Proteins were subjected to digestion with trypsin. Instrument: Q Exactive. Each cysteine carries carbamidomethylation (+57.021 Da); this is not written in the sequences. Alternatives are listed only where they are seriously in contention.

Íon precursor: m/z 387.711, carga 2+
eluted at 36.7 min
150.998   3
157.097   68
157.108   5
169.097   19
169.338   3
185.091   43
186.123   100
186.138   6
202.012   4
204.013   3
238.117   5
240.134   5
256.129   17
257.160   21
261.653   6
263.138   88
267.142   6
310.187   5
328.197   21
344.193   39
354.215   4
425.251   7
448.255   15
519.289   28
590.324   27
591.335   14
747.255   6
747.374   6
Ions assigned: 263.138 y2, 448.255 y4, 519.289 y5, 590.324 y6, 344.193 y7^2, 185.091 b2, 256.129 b3, 238.117 b3-H2O, 157.097 a2, 169.097 internal PA, 186.123 internal GK, 240.134 internal PAA, 257.160 internal AGK, 328.197 internal AAGK, 354.215 internal AGKP, 425.251 internal PAAGK
Assignment: SPAAGKPF, very high
Modified residues: none
Elemental formula: C36H55N9O10
Precursor neutral mass: 773.407 Da
Specificity: one end was not made by the enzyme
Order not shown by the fragments: G5-K6, P7-F8